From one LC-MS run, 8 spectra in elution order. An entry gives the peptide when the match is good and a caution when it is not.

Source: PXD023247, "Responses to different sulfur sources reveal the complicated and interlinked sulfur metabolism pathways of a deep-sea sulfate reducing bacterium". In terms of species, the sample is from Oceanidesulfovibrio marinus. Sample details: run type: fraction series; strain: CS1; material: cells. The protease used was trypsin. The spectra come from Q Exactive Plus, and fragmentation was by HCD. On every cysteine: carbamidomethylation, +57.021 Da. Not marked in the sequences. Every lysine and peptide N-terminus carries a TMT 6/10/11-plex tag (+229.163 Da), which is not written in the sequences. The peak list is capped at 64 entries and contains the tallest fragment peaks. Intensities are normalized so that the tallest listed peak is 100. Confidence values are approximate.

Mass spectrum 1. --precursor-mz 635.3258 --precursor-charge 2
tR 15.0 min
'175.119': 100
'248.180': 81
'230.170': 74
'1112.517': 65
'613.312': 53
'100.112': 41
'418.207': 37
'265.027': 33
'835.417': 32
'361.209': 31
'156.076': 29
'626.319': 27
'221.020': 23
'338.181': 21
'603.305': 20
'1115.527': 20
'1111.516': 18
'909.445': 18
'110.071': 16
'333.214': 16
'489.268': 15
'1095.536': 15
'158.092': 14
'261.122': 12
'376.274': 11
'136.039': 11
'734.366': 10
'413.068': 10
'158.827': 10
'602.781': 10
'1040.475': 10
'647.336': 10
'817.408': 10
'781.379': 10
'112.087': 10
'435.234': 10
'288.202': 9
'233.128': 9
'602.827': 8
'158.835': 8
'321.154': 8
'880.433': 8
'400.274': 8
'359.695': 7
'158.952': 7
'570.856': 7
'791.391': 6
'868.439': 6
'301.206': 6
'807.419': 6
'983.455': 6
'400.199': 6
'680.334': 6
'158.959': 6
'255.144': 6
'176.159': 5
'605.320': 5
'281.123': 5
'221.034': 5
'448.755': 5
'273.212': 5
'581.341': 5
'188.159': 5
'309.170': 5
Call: MQTGSTPYR
Chance of being right: 0.99
Order not fixed by the main ion series: none
Fragment annotation:
'175.119': 100 [y1]
'248.180': 81 [none]
'230.170': 74 [whole tag]
'1112.517': 65 [none]
'613.312': 53 [none]
'100.112': 41 [none]
'418.207': 37 [y3-NH3]
'265.027': 33 [none]
'835.417': 32 [b6]
'361.209': 31 [b1]
'156.076': 29 [none]
'626.319': 27 [precursor-H2O++]
'221.020': 23 [none]
'338.181': 21 [y2]
'603.305': 20 [none]
'1115.527': 20 [none]
'1111.516': 18 [none]
'909.445': 18 [y8]
'110.071': 16 [none]
'333.214': 16 [a1]
'489.268': 15 [b2]
'1095.536': 15 [b8]
'158.092': 14 [y1-NH3]
'261.122': 12 [none]
'376.274': 11 [none]
'136.039': 11 [none]
'734.366': 10 [b5]
'413.068': 10 [none]
'158.827': 10 [none]
'602.781': 10 [none]
'1040.475': 10 [none]
'647.336': 10 [b4]
'817.408': 10 [b6-H2O]
'781.379': 10 [y7]
'112.087': 10 [imm(R-NH3)]
'435.234': 10 [y3]
'288.202': 9 [none]
'233.128': 9 [none]
'602.827': 8 [none]
'158.835': 8 [none]
'321.154': 8 [y2-NH3]
'880.433': 8 [none]
'400.274': 8 [none]
'359.695': 7 [none]
'158.952': 7 [none]
'570.856': 7 [none]
'791.391': 6 [none]
'868.439': 6 [none]
'301.206': 6 [none]
'807.419': 6 [a6]
'983.455': 6 [none]
'400.199': 6 [none]
'680.334': 6 [y6]
'158.959': 6 [none]
'255.144': 6 [none]
'176.159': 5 [none]
'605.320': 5 [none]
'281.123': 5 [none]
'221.034': 5 [none]
'448.755': 5 [none]
'273.212': 5 [none]
'581.341': 5 [none]
'188.159': 5 [none]
'309.170': 5 [none]

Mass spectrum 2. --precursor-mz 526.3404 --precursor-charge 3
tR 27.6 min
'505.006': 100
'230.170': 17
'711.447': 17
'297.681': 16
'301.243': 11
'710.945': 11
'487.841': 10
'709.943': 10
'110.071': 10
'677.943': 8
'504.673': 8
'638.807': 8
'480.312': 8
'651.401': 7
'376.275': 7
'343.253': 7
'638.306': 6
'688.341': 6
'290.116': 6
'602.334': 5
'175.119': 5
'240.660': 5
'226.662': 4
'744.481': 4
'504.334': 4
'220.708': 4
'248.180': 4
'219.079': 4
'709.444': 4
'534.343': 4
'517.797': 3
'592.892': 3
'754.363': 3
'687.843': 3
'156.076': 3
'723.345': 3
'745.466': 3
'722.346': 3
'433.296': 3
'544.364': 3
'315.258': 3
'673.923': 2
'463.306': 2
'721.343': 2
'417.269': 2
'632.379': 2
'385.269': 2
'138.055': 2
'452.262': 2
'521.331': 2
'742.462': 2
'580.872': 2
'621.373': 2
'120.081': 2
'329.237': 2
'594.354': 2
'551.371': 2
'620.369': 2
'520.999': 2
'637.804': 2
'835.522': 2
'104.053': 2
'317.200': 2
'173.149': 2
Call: VM[Oxidation]KPALSK
Chance of being right: 0.90
Order not fixed by the main ion series: P4-L6
Fragment annotation:
'505.006': 100 [precursor-CH4SO+++]
'230.170': 17 [whole tag]
'711.447': 17 [none]
'297.681': 16 [none]
'301.243': 11 [a1]
'710.945': 11 [none]
'487.841': 10 [none]
'709.943': 10 [none]
'110.071': 10 [none]
'677.943': 8 [none]
'504.673': 8 [none]
'638.807': 8 [none]
'480.312': 8 [none]
'651.401': 7 [none]
'376.275': 7 [y1]
'343.253': 7 [none]
'638.306': 6 [none]
'688.341': 6 [none]
'290.116': 6 [none]
'602.334': 5 [none]
'175.119': 5 [none]
'240.660': 5 [none]
'226.662': 4 [none]
'744.481': 4 [y5]
'504.334': 4 [none]
'220.708': 4 [none]
'248.180': 4 [none]
'219.079': 4 [none]
'709.444': 4 [none]
'534.343': 4 [none]
'517.797': 3 [none]
'592.892': 3 [none]
'754.363': 3 [none]
'687.843': 3 [none]
'156.076': 3 [none]
'723.345': 3 [none]
'745.466': 3 [none]
'722.346': 3 [none]
'433.296': 3 [none]
'544.364': 3 [none]
'315.258': 3 [none]
'673.923': 2 [none]
'463.306': 2 [y2]
'721.343': 2 [none]
'417.269': 2 [b3++]
'632.379': 2 [none]
'385.269': 2 [none]
'138.055': 2 [none]
'452.262': 2 [none]
'521.331': 2 [none]
'742.462': 2 [none]
'580.872': 2 [none]
'621.373': 2 [none]
'120.081': 2 [none]
'329.237': 2 [b1]
'594.354': 2 [none]
'551.371': 2 [y6++]
'620.369': 2 [none]
'520.999': 2 [none]
'637.804': 2 [none]
'835.522': 2 [none]
'104.053': 2 [imm(M)]
'317.200': 2 [none]
'173.149': 2 [none]

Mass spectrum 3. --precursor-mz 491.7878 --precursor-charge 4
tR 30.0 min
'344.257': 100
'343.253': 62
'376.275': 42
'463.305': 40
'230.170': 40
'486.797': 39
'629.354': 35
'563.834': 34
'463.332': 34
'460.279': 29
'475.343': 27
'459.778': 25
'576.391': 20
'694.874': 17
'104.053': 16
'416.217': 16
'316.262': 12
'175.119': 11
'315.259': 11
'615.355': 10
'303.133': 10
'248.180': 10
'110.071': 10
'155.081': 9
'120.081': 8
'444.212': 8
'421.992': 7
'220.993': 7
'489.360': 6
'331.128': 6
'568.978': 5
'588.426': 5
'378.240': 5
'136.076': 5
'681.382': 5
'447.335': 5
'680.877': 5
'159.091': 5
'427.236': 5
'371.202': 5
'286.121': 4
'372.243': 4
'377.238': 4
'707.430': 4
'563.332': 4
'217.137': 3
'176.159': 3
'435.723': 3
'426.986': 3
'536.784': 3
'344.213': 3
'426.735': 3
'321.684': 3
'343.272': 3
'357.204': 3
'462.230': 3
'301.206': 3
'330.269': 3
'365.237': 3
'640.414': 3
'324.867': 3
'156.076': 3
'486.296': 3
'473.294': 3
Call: AAQDKPGMMLSK
Chance of being right: 0.99
Order not fixed by the main ion series: Q3-K5, P6-G7
Fragment annotation:
'344.257': 100 [none]
'343.253': 62 [none]
'376.275': 42 [y1]
'463.305': 40 [y2]
'230.170': 40 [whole tag]
'486.797': 39 [b5++]
'629.354': 35 [b8++]
'563.834': 34 [b7++]
'463.332': 34 [none]
'460.279': 29 [none]
'475.343': 27 [none]
'459.778': 25 [none]
'576.391': 20 [y3]
'694.874': 17 [b9++]
'104.053': 16 [imm(M)]
'416.217': 16 [none]
'316.262': 12 [none]
'175.119': 11 [none]
'315.259': 11 [none]
'615.355': 10 [none]
'303.133': 10 [none]
'248.180': 10 [none]
'110.071': 10 [none]
'155.081': 9 [none]
'120.081': 8 [none]
'444.212': 8 [none]
'421.992': 7 [none]
'220.993': 7 [none]
'489.360': 6 [none]
'331.128': 6 [none]
'568.978': 5 [none]
'588.426': 5 [none]
'378.240': 5 [none]
'136.076': 5 [none]
'681.382': 5 [none]
'447.335': 5 [none]
'680.877': 5 [none]
'159.091': 5 [none]
'427.236': 5 [none]
'371.202': 5 [none]
'286.121': 4 [PGM internal]
'372.243': 4 [b2]
'377.238': 4 [none]
'707.430': 4 [y4]
'563.332': 4 [none]
'217.137': 3 [none]
'176.159': 3 [none]
'435.723': 3 [none]
'426.986': 3 [none]
'536.784': 3 [none]
'344.213': 3 [none]
'426.735': 3 [none]
'321.684': 3 [none]
'343.272': 3 [none]
'357.204': 3 [none]
'462.230': 3 [none]
'301.206': 3 [b1]
'330.269': 3 [none]
'365.237': 3 [none]
'640.414': 3 [none]
'324.867': 3 [none]
'156.076': 3 [none]
'486.296': 3 [none]
'473.294': 3 [none]

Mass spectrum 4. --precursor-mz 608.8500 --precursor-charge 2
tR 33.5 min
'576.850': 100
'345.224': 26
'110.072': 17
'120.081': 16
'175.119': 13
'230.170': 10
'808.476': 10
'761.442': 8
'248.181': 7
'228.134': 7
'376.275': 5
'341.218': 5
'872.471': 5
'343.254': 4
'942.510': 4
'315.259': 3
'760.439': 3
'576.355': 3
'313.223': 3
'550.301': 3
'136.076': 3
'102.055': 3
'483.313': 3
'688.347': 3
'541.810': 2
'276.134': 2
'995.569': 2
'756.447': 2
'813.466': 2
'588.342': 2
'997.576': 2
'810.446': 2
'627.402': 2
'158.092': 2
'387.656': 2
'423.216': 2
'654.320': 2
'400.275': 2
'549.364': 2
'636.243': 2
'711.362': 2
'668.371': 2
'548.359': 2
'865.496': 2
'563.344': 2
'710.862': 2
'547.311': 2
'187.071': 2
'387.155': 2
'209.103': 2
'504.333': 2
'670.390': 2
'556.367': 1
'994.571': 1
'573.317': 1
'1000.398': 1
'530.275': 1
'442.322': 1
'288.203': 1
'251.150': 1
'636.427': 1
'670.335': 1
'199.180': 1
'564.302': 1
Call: LGM[Oxidation]PLDGIR
Chance of being right: 0.99
Order not fixed by the main ion series: P4-D6
Fragment annotation:
'576.850': 100 [precursor-CH4SO++]
'345.224': 26 [y3]
'110.072': 17 [none]
'120.081': 16 [none]
'175.119': 13 [y1]
'230.170': 10 [whole tag]
'808.476': 10 [b6-CH4SO]
'761.442': 8 [none]
'248.181': 7 [none]
'228.134': 7 [none]
'376.275': 5 [none]
'341.218': 5 [none]
'872.471': 5 [b6]
'343.254': 4 [b1]
'942.510': 4 [none]
'315.259': 3 [a1]
'760.439': 3 [none]
'576.355': 3 [none]
'313.223': 3 [none]
'550.301': 3 [none]
'136.076': 3 [none]
'102.055': 3 [none]
'483.313': 3 [b3-CH4SO]
'688.347': 3 [none]
'541.810': 2 [none]
'276.134': 2 [none]
'995.569': 2 [none]
'756.447': 2 [none]
'813.466': 2 [none]
'588.342': 2 [none]
'997.576': 2 [none]
'810.446': 2 [y8-CH4SO]
'627.402': 2 [none]
'158.092': 2 [y1-NH3]
'387.656': 2 [none]
'423.216': 2 [none]
'654.320': 2 [none]
'400.275': 2 [b2]
'549.364': 2 [none]
'636.243': 2 [none]
'711.362': 2 [none]
'668.371': 2 [none]
'548.359': 2 [none]
'865.496': 2 [b7-CH4SO]
'563.344': 2 [none]
'710.862': 2 [none]
'547.311': 2 [b3]
'187.071': 2 [none]
'387.155': 2 [none]
'209.103': 2 [none]
'504.333': 2 [none]
'670.390': 2 [y6]
'556.367': 1 [none]
'994.571': 1 [none]
'573.317': 1 [none]
'1000.398': 1 [none]
'530.275': 1 [none]
'442.322': 1 [none]
'288.203': 1 [y2]
'251.150': 1 [none]
'636.427': 1 [none]
'670.335': 1 [none]
'199.180': 1 [none]
'564.302': 1 [none]

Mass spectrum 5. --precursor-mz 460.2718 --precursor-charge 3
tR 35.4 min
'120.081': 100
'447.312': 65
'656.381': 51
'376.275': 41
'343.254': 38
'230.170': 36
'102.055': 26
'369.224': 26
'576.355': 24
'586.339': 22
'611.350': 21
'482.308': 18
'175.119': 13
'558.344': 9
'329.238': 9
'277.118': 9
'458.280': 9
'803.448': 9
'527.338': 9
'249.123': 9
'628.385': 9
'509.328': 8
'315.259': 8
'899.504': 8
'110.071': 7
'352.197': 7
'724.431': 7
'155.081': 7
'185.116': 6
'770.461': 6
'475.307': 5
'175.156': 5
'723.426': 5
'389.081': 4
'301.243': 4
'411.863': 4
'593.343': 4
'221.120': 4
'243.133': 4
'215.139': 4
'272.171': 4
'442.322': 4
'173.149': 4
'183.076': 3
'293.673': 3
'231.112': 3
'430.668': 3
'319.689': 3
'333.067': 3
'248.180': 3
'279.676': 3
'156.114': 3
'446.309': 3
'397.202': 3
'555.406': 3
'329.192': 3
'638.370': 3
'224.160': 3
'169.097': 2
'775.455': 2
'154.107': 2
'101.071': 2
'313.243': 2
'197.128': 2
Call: IPSEFEAK
Chance of being right: 0.99
Order not fixed by the main ion series: P2-S3
Fragment annotation:
'120.081': 100 [imm(F)]
'447.312': 65 [y2]
'656.381': 51 [b4]
'376.275': 41 [y1]
'343.254': 38 [b1]
'230.170': 36 [whole tag]
'102.055': 26 [imm(E)]
'369.224': 26 [none]
'576.355': 24 [y3]
'586.339': 22 [none]
'611.350': 21 [none]
'482.308': 18 [none]
'175.119': 13 [none]
'558.344': 9 [y3-H2O]
'329.238': 9 [none]
'277.118': 9 [EF internal]
'458.280': 9 [none]
'803.448': 9 [b5]
'527.338': 9 [b3]
'249.123': 9 [EF-CO internal]
'628.385': 9 [a4]
'509.328': 8 [b3-H2O]
'315.259': 8 [a1]
'899.504': 8 [none]
'110.071': 7 [none]
'352.197': 7 [none]
'724.431': 7 [none]
'155.081': 7 [none]
'185.116': 6 [none]
'770.461': 6 [none]
'475.307': 5 [none]
'175.156': 5 [none]
'723.426': 5 [y4]
'389.081': 4 [none]
'301.243': 4 [none]
'411.863': 4 [none]
'593.343': 4 [none]
'221.120': 4 [none]
'243.133': 4 [none]
'215.139': 4 [none]
'272.171': 4 [none]
'442.322': 4 [none]
'173.149': 4 [none]
'183.076': 3 [none]
'293.673': 3 [none]
'231.112': 3 [none]
'430.668': 3 [none]
'319.689': 3 [none]
'333.067': 3 [none]
'248.180': 3 [none]
'279.676': 3 [y3-H2O++]
'156.114': 3 [none]
'446.309': 3 [none]
'397.202': 3 [none]
'555.406': 3 [none]
'329.192': 3 [none]
'638.370': 3 [b4-H2O]
'224.160': 3 [y2++]
'169.097': 2 [none]
'775.455': 2 [a5]
'154.107': 2 [none]
'101.071': 2 [none]
'313.243': 2 [none]
'197.128': 2 [none]
Likely also present: VEQALELPPR/3 at m/z 460.94, with 175.12: y1 | 272.17: y2 | 369.22: y3 | 458.28: b2 | 482.31: y4 | 586.34: b3 | 611.35: y5 | 724.43: y6 | 770.46: b5 | 899.50: b6

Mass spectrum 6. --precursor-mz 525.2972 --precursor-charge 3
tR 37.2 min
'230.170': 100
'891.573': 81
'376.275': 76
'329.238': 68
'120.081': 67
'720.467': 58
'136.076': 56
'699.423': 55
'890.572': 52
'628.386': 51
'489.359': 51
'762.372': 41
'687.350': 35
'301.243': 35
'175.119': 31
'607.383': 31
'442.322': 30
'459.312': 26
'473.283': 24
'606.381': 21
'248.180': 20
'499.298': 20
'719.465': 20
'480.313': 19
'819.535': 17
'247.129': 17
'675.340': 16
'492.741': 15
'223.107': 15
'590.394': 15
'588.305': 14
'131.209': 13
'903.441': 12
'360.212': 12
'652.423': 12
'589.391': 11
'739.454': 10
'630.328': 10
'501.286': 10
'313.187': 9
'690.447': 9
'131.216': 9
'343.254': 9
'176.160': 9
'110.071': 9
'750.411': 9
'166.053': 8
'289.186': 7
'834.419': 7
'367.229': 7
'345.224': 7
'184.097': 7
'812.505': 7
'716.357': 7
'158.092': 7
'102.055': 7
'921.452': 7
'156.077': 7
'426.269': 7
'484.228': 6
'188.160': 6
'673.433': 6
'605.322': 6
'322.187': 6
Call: ILGDAISSDQGIR
Chance of being right: 0.99
Order not fixed by the main ion series: L2-D4, G11-I12
Fragment annotation:
'230.170': 100 [whole tag]
'891.573': 81 [none]
'376.275': 76 [none]
'329.238': 68 [none]
'120.081': 67 [none]
'720.467': 58 [none]
'136.076': 56 [none]
'699.423': 55 [b5]
'890.572': 52 [none]
'628.386': 51 [b4]
'489.359': 51 [none]
'762.372': 41 [y7]
'687.350': 35 [none]
'301.243': 35 [none]
'175.119': 31 [y1]
'607.383': 31 [none]
'442.322': 30 [none]
'459.312': 26 [none]
'473.283': 24 [y4]
'606.381': 21 [none]
'248.180': 20 [none]
'499.298': 20 [none]
'719.465': 20 [none]
'480.313': 19 [none]
'819.535': 17 [none]
'247.129': 17 [none]
'675.340': 16 [y6]
'492.741': 15 [none]
'223.107': 15 [none]
'590.394': 15 [none]
'588.305': 14 [y5]
'131.209': 13 [none]
'903.441': 12 [none]
'360.212': 12 [none]
'652.423': 12 [none]
'589.391': 11 [none]
'739.454': 10 [none]
'630.328': 10 [none]
'501.286': 10 [none]
'313.187': 9 [none]
'690.447': 9 [none]
'131.216': 9 [none]
'343.254': 9 [b1]
'176.160': 9 [none]
'110.071': 9 [none]
'750.411': 9 [none]
'166.053': 8 [none]
'289.186': 7 [none]
'834.419': 7 [none]
'367.229': 7 [none]
'345.224': 7 [y3]
'184.097': 7 [none]
'812.505': 7 [b6]
'716.357': 7 [none]
'158.092': 7 [y1-NH3]
'102.055': 7 [none]
'921.452': 7 [none]
'156.077': 7 [none]
'426.269': 7 [none]
'484.228': 6 [none]
'188.160': 6 [none]
'673.433': 6 [none]
'605.322': 6 [none]
'322.187': 6 [none]

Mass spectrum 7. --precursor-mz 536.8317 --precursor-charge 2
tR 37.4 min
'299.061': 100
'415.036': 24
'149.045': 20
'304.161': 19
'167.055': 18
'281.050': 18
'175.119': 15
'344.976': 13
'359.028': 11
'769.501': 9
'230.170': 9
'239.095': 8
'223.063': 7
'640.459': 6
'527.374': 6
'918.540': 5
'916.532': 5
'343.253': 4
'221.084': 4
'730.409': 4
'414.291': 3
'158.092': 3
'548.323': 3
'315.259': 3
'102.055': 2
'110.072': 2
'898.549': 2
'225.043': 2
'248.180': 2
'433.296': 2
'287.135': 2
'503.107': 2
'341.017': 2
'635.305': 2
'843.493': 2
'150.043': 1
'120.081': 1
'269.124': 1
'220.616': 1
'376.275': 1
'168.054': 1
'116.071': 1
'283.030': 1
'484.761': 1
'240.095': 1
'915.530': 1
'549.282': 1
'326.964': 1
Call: IALLEER
Chance of being right: 0.70
Alternatives: IAILEER, 0.30
These differ only by I and L, which have the same mass.
Fragment annotation for the first candidate:
'299.061': 100 [none]
'415.036': 24 [none]
'149.045': 20 [none]
'304.161': 19 [y2]
'167.055': 18 [none]
'281.050': 18 [none]
'175.119': 15 [y1]
'344.976': 13 [none]
'359.028': 11 [none]
'769.501': 9 [b5]
'230.170': 9 [whole tag]
'239.095': 8 [none]
'223.063': 7 [none]
'640.459': 6 [b4]
'527.374': 6 [b3]
'918.540': 5 [none]
'916.532': 5 [none]
'343.253': 4 [b1]
'221.084': 4 [none]
'730.409': 4 [y6]
'414.291': 3 [b2]
'158.092': 3 [y1-NH3]
'548.323': 3 [none]
'315.259': 3 [a1]
'102.055': 2 [imm(E)]
'110.072': 2 [none]
'898.549': 2 [b6]
'225.043': 2 [none]
'248.180': 2 [none]
'433.296': 2 [none]
'287.135': 2 [y2-NH3]
'503.107': 2 [none]
'341.017': 2 [none]
'635.305': 2 [none]
'843.493': 2 [none]
'150.043': 1 [none]
'120.081': 1 [none]
'269.124': 1 [none]
'220.616': 1 [none]
'376.275': 1 [none]
'168.054': 1 [none]
'116.071': 1 [none]
'283.030': 1 [none]
'484.761': 1 [none]
'240.095': 1 [none]
'915.530': 1 [none]
'549.282': 1 [none]
'326.964': 1 [none]

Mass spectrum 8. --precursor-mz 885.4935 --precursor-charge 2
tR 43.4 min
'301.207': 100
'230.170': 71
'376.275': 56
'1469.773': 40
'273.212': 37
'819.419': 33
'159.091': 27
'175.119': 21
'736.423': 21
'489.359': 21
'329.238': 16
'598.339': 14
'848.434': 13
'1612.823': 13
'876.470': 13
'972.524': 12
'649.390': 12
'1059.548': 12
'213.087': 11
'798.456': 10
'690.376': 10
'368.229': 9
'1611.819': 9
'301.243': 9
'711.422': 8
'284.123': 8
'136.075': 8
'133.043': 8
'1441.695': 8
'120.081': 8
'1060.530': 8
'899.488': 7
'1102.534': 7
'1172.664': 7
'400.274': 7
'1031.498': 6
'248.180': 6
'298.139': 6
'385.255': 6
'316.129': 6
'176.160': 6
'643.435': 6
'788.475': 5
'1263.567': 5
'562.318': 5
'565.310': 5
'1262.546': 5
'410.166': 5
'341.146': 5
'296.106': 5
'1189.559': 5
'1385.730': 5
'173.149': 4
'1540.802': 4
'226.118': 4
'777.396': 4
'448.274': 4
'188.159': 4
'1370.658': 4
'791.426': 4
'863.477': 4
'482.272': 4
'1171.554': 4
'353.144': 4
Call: APAELSPQTFNPLR
Chance of being right: 0.90
Order not fixed by the main ion series: P2-E4, P7-N11, P12-L13
Fragment annotation:
'301.207': 100 [b1]
'230.170': 71 [whole tag]
'376.275': 56 [none]
'1469.773': 40 [y13]
'273.212': 37 [a1]
'819.419': 33 [none]
'159.091': 27 [none]
'175.119': 21 [y1]
'736.423': 21 [none]
'489.359': 21 [none]
'329.238': 16 [none]
'598.339': 14 [b4]
'848.434': 13 [none]
'1612.823': 13 [none]
'876.470': 13 [none]
'972.524': 12 [y8]
'649.390': 12 [none]
'1059.548': 12 [y9]
'213.087': 11 [none]
'798.456': 10 [b6]
'690.376': 10 [none]
'368.229': 9 [y3-NH3]
'1611.819': 9 [none]
'301.243': 9 [none]
'711.422': 8 [b5]
'284.123': 8 [none]
'136.075': 8 [none]
'133.043': 8 [none]
'1441.695': 8 [none]
'120.081': 8 [imm(F)]
'1060.530': 8 [none]
'899.488': 7 [none]
'1102.534': 7 [none]
'1172.664': 7 [none]
'400.274': 7 [none]
'1031.498': 6 [none]
'248.180': 6 [none]
'298.139': 6 [PAE internal]
'385.255': 6 [y3]
'316.129': 6 [none]
'176.160': 6 [none]
'643.435': 6 [none]
'788.475': 5 [none]
'1263.567': 5 [none]
'562.318': 5 [none]
'565.310': 5 [none]
'1262.546': 5 [none]
'410.166': 5 [none]
'341.146': 5 [none]
'296.106': 5 [none]
'1189.559': 5 [none]
'1385.730': 5 [b11]
'173.149': 4 [none]
'1540.802': 4 [none]
'226.118': 4 [none]
'777.396': 4 [none]
'448.274': 4 [none]
'188.159': 4 [none]
'1370.658': 4 [none]
'791.426': 4 [none]
'863.477': 4 [none]
'482.272': 4 [y4-NH3]
'1171.554': 4 [none]
'353.144': 4 [none]